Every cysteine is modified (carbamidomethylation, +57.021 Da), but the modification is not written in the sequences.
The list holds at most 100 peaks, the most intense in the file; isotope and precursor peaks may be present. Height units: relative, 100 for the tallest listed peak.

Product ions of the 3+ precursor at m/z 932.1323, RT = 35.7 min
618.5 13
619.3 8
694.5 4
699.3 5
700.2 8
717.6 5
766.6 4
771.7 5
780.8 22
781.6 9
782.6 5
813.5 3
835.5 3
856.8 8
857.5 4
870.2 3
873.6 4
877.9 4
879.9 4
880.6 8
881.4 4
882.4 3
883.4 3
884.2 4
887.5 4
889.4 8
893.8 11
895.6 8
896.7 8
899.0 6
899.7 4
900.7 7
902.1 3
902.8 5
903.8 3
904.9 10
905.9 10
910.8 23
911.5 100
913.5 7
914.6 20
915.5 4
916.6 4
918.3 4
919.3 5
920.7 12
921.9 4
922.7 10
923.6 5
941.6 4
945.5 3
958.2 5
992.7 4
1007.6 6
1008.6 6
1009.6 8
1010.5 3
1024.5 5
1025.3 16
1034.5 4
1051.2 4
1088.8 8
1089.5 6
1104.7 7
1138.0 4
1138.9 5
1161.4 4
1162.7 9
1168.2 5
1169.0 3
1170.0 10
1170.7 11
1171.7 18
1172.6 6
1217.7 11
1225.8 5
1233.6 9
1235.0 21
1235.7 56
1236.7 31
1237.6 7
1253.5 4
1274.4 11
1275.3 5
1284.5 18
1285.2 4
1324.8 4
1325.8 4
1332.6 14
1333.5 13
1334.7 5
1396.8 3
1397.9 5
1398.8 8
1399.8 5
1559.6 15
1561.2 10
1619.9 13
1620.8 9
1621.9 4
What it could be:
* VQVEYKGETKSFYPEEVSSM(+15.99)VLTK - 99%
Calculated mass: 2793.3783 Da; Precursor error: -1.1 ppm; Intensity explained: 37%; Organism: Mus musculus; Measured neutral mass: 2793.375 Da; Stretches of unproven order: V1-Q2, G7-T9, S11-F12, P14-E15, S19-M20, V21-L22, T23-K24
Fragment matches: y11 at 1235.7 | y11 isotope at 1236.7 | b13++ or y20+++ at 780.8 | y21++ at 1235.0 | y22++ at 1284.5 | b13 at 1559.6 | y11++ at 618.5 | b22++ at 1274.4 | b21++ or y11-H2O at 1217.7 | b15++ at 893.8 | y16-H2O++ at 922.7 | y20++ at 1170.0 | y7 at 781.6 | b10 at 1162.7 | y12 at 1398.8 | y9 at 1009.6 | y19++ at 1088.8 | y22+++ at 856.8 | y8 at 880.6 | b17++ at 1007.6 | y7 isotope at 782.6 | y18++ at 1024.5 | b20++ at 1168.2 | y12 isotope at 1399.8 | b9 at 1034.5 | y6 at 694.5 | b12 at 1396.8 | y9 isotope at 1010.5

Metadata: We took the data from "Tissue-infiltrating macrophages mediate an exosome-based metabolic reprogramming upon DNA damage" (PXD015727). Sample from Mus musculus. Sample details: run type: fraction series; material: bone marrow-derived macrophage conditioned medium; medium: serum-free medium; time: 24 hours culture; extract: SDS-PAGE gel slices, in-gel trypsin digest. Proteins were digested with trypsin. Measurements were performed with LTQ Orbitrap as the instrument. Fragment tolerance: 0.5 m/z.